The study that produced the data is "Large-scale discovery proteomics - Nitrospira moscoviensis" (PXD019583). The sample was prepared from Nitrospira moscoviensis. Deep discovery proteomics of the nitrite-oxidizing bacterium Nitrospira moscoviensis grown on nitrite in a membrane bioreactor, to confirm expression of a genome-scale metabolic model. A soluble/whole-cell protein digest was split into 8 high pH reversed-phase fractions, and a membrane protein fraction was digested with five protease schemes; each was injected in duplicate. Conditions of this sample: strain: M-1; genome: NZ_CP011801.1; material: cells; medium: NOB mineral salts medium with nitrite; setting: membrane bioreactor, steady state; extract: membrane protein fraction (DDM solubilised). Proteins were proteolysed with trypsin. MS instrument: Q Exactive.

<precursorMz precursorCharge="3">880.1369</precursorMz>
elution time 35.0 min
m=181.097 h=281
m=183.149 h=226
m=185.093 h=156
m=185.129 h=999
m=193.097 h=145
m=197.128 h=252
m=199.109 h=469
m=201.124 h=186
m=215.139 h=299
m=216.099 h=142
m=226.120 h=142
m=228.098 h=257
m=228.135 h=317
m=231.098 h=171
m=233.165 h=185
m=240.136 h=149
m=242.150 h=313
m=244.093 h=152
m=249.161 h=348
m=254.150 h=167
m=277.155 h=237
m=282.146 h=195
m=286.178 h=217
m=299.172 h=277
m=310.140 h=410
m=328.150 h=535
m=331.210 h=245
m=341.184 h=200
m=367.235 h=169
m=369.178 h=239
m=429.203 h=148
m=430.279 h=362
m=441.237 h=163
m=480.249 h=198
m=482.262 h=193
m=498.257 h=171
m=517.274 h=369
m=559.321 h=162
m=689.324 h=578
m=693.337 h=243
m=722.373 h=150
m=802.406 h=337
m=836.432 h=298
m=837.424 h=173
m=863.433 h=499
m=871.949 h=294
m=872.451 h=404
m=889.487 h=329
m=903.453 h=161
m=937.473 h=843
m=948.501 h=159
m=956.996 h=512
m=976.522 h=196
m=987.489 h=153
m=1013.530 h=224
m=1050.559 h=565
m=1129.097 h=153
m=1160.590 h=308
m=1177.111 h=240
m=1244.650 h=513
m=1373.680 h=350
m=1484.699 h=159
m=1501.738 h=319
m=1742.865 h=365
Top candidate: AITPTELGIGALQEH(cam)LTNYEVGVR (highly likely)
PTMs: carbamidomethylation on H15
Molecular formula: C116H188N32O38
Monoisotopic mass: 2637.3762 Da
From protein: TonB-dependent receptor (NITMOv2_1614, A0A0K2GAR6)
Position in protein: 496-519
Marked peaks: 331.21 is y3, 430.28 is y4, 559.32 is y5, 722.37 is y6, 836.43 is y7, 937.47 is y8, 1050.56 is y9, 1244.65 is y10, 1373.68 is y11, 1501.74 is y12, 1742.87 is y15, 871.95 is y15²⁺, 957.00 is y17²⁺, 1013.53 is y18²⁺, 1177.11 is y21²⁺, 185.13 is b2, 286.18 is b3, 517.27 is y9-NH3²⁺, 1484.70 is y12-NH3, 863.43 is y15-NH3²⁺, 948.50 is y17-NH3²⁺, 181.10 is internal TP-H2O, 197.13 is internal IT-H2O, 199.11 is internal TP, 215.14 is internal IT, 216.10 is internal TN, 228.14 is internal GIG, 231.10 is internal TE, 242.15 is internal LQ, 299.17 is internal GIGA, 310.14 is internal PTE-H2O, 328.15 is internal PTE, 441.24 is internal PTEL, 498.26 is internal PTELG, 872.45 is y15²⁺ isotope